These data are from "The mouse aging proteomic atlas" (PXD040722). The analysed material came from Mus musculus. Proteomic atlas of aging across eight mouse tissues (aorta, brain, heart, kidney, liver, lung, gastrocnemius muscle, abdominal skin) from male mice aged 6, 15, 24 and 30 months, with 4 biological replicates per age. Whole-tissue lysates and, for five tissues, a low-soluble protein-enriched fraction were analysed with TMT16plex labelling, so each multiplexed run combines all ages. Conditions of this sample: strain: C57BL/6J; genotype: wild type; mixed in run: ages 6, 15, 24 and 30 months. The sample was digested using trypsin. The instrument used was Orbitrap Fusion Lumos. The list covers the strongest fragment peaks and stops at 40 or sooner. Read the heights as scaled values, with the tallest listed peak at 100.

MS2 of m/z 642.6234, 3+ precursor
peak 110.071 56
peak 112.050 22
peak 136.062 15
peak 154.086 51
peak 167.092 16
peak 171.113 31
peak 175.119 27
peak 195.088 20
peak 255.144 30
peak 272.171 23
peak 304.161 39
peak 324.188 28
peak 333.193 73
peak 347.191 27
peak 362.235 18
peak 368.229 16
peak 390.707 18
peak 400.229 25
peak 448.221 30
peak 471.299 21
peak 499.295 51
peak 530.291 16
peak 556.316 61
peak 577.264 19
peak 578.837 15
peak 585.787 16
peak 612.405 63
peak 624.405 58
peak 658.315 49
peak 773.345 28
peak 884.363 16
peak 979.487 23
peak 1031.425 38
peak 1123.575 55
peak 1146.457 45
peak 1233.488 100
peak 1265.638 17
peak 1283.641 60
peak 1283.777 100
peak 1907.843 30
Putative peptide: [TMTpro]-GHGHSDEEDEEQPR (confident)
Chemical formula: C71[13C]7H117N23[15N]2O32
Theoretical neutral mass: 1924.8472 Da
Bond coverage: 11 of 13
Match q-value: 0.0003
Protein: DDB1- and CUL4-associated factor 8 (Dcaf8, Q8N7N5)
Location: 96-109
Measured neutral mass: 1924.848 Da
Fragment matches:
m/z 1233.488: y10
m/z 556.316: b3
m/z 110.071: imm(H)
m/z 499.295: b2
m/z 658.315: y5
m/z 1146.457: y9
m/z 1031.425: y8
m/z 448.221: b6^2
m/z 255.144: y2-NH3
m/z 773.345: y6
m/z 175.119: y1
m/z 347.191: b4^2
m/z 400.229: y3
m/z 272.171: y2
m/z 471.299: a2
m/z 195.088: int. HG
m/z 577.264: b8^2
m/z 362.235: b1
m/z 390.707: b5^2
m/z 167.092: int. HG-CO